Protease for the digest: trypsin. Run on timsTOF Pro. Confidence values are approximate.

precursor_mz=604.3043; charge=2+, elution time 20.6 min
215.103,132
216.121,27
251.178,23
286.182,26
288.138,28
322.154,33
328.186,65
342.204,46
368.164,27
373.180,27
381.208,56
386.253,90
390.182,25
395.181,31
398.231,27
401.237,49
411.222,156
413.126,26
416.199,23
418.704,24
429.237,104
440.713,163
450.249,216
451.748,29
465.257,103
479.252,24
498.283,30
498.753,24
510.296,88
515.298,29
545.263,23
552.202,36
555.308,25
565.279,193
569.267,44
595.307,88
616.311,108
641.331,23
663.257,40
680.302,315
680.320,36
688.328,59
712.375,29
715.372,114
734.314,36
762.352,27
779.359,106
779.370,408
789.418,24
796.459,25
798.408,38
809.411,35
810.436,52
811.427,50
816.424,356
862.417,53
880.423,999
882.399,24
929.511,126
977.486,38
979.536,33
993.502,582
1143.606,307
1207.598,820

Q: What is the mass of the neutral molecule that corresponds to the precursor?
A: 1206.594 Da, i.e. (m/z − 1.00728) × 2.

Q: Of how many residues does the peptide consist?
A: It has 10 residues.

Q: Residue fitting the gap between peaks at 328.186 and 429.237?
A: The residue matching the gap of 101.051 is threonine (T), residue mass 101.048.

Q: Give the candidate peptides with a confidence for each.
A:
- DVITVDDM[+15.9949]RK | 99%

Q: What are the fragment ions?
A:
  215.103 b(2)
  328.186 b(3)
  386.253 y(3)-CH4SO
  401.237 a(4)
  411.222 b(4)-H2O
  429.237 b(4)
  440.713 y(7)(2+)
  450.249 y(3)
  510.296 b(5)-H2O
  565.279 y(4)
  680.302 y(5)
  715.372 y(6)-CH4SO
  779.370 y(6)
  816.424 y(7)-CH4SO
  880.423 y(7)
  993.502 y(8)
  1207.598 precursor